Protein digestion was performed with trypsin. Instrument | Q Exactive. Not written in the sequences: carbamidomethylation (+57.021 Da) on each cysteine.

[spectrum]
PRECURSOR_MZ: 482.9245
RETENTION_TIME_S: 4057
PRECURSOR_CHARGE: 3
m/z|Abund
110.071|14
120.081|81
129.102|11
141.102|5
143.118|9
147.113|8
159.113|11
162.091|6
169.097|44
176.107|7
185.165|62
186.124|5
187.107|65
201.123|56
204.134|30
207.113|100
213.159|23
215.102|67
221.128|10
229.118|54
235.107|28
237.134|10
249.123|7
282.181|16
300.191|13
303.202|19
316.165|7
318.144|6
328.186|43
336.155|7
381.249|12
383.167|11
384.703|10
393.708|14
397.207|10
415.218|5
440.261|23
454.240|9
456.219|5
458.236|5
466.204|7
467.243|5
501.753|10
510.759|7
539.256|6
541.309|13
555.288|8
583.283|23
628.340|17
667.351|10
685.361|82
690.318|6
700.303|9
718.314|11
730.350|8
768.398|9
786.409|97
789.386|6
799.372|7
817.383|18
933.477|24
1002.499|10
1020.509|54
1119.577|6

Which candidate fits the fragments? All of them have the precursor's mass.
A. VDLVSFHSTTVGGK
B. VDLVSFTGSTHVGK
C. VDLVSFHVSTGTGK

It is B, VDLVSFTGSTHVGK. The number of matched b and y ions is 11 for A, 16 for B and 11 for C.

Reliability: almost certain
Fragment ions: [(147.113, "y1"), (204.134, "y2"), (303.202, "y3"), (440.261, "y4"), (541.309, "y5"), (628.340, "y6"), (685.361, "y7"), (786.409, "y8"), (393.708, "y8^2"), (933.477, "y9"), (467.243, "y9^2"), (1020.509, "y10"), (510.759, "y10^2"), (1119.577, "y11"), (215.102, "b2"), (328.186, "b3"), (129.102, "y1-H2O"), (186.124, "y2-H2O"), (667.351, "y7-H2O"), (768.398, "y8-H2O"), (384.703, "y8-H2O^2"), (458.236, "y9-H2O^2"), (1002.499, "y10-H2O"), (501.753, "y10-H2O^2"), (187.107, "a2"), (300.191, "a3"), (185.165, "internal-LV-CO"), (201.123, "internal-DL-CO"), (207.113, "internal-SF-CO"), (213.159, "internal-LV"), (221.128, "internal-FT-CO"), (229.118, "internal-DL"), (235.107, "internal-SF"), (237.134, "internal-HV"), (249.123, "internal-FT"), (318.144, "internal-SFT-H2O"), (336.155, "internal-SFT"), (383.167, "internal-GSTH"), (415.218, "internal-DLVS"), (110.071, "Imm-H"), (120.081, "Imm-F")]